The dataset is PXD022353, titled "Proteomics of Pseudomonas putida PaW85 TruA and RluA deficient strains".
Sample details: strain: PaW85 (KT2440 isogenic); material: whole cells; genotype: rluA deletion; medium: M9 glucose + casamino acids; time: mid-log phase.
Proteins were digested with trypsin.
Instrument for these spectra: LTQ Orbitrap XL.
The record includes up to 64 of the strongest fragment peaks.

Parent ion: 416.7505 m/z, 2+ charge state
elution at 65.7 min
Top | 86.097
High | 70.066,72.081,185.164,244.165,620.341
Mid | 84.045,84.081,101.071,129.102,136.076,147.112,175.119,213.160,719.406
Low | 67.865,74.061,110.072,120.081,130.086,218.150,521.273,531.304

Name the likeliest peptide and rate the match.
  IVVYNPK | very strong

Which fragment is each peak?
70.066 Imm-P
72.081 Imm-V
84.081 Imm-K-NH3
86.097 Imm-L/I
129.102 y1-H2O
130.086 y1-NH3
136.076 Imm-Y
147.112 y1
185.164 a2
213.160 b2
244.165 y2
521.273 y4
620.341 y5
719.406 y6

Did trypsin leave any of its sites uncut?
It has none.

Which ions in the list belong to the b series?
b2.

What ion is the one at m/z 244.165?
The ion y2 gives the peak at m/z 244.165; it corresponds to the last 2 residues (PK), charge 1+.